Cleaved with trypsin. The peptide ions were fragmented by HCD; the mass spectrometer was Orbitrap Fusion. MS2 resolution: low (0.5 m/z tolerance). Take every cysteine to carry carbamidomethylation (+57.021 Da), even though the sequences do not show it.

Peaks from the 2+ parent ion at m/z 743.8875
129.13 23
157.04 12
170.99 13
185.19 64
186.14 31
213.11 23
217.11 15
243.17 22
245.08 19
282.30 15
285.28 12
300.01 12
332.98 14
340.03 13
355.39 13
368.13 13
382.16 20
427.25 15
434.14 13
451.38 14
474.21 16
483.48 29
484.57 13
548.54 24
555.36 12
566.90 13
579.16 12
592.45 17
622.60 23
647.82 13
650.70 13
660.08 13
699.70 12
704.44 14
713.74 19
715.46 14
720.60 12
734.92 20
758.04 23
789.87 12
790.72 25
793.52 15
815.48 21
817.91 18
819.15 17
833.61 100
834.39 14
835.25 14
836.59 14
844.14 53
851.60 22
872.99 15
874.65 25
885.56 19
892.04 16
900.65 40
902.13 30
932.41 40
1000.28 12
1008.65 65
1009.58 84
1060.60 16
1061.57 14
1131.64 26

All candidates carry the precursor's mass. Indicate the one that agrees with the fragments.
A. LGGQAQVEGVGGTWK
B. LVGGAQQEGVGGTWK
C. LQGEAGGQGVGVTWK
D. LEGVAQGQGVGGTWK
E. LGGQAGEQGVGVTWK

A, i.e. LGGQAQVEGVGGTWK. Matched b and y ions: 12 for A, 7 for B, 3 for C, 8 for D and 8 for E.

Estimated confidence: 99%
Ions assigned: 129.13: y1-H2O+, 427.25: b5+, 548.54: y5+, 555.36: b6+, 704.44: y7+, 734.92: p-H2O++, 815.48: y8-H2O+, 833.61: y8+, 932.41: y9+, 1060.60: y10+, 1131.64: y11+